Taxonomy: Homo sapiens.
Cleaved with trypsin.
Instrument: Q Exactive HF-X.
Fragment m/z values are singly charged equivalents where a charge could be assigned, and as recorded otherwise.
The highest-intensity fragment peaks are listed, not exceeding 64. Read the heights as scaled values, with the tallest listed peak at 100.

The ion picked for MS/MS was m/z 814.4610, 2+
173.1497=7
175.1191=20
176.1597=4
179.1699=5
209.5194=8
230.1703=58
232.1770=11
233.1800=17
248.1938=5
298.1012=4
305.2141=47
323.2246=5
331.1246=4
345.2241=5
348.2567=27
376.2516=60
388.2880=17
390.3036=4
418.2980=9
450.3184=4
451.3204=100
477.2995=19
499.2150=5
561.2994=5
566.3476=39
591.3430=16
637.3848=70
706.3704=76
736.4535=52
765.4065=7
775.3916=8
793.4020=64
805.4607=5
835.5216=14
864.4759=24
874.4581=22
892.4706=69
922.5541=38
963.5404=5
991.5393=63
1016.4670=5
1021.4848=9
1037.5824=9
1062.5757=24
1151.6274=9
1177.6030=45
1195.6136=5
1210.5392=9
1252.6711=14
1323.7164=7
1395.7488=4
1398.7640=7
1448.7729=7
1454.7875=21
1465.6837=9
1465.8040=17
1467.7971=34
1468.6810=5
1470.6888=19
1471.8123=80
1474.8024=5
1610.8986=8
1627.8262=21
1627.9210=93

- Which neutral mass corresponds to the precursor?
  Take the m/z, subtract 1.00728, multiply what remains by 2, and you get 1626.907 Da.

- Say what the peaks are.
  {"y1": 451.3204, "p": 1627.9210, "b4": 706.3704, "y3": 637.3848, "b6": 892.4706, "b5": 793.4020, "b7": 991.5393, "b1": 376.2516, "y4": 736.4535, "tag ion": 305.2141, "b9": 1177.6030, "y2": 566.3476, "y6": 922.5541, "a1": 348.2567, "a6": 864.4759, "b8": 1062.5757, "b6-H2O": 874.4581, "b2": 477.2995, "b3": 591.3430, "y9": 1252.6711, "y5": 835.5216, "y7": 1037.5824, "y8": 1151.6274, "b5-H2O": 775.3916, "a5": 765.4065, "p-H2O++": 805.4607, "a7": 963.5404, "internal TND": 331.1246}

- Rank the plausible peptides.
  {"[TMTpro]-ATNDSVVADK[TMTpro]": "99%"}

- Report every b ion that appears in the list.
  b1, b2, b3, b4, b5, b6, b7, b8 and b9.

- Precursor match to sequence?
  Calculated m/z: 814.4610; error: 0.0 ppm.

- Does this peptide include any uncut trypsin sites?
  There are none.